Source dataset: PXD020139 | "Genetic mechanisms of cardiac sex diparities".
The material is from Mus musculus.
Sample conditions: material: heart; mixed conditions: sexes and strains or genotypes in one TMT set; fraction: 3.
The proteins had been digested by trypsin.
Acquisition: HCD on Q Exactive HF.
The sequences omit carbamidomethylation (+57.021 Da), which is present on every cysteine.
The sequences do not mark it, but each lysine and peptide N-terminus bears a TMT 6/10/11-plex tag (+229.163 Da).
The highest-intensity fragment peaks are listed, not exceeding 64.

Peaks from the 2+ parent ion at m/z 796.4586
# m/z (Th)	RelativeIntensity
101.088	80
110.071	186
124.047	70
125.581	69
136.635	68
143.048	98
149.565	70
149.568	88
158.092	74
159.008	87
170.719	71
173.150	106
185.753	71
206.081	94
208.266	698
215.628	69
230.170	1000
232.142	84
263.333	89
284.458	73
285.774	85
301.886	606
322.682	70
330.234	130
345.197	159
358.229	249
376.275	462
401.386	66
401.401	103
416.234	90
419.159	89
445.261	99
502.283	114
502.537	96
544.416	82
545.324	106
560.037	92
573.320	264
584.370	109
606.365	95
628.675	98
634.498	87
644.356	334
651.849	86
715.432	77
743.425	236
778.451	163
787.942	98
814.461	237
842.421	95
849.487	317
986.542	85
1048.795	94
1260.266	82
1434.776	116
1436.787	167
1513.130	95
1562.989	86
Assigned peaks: 376.275 [y1 +K], 606.365 [y3 +TE], 778.451 [y5 +AT], 849.487 [y6 +A], 358.229 [b1 +Q], 445.261 [b2 +S], 502.283 [b3 +G], 573.320 [b4 +A], 644.356 [b5 +A], 743.425 [b6 +V], 814.461 [b7 +A], 986.542 [b9 +AT], 330.234 [a1], 545.324 [a4], 715.432 [a6], 787.942 [p-17(2+)], 230.170 [whole tag]
Top hit: QSGAAVAATTEK
Confidence: confident
Lower-ranked matches: none close
Formula: C62[13C]8H120N16[15N]2O23; Calculated monoisotopic mass: 1590.8983 Da; Mass error: +2.7 ppm; Matched intensity: 45%; Bonds covered: 9 of 11; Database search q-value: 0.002; Taxon: Mus musculus; Cleavage: one end was not made by the enzyme; Residues whose order the peaks leave open: A8-T9, T10-E11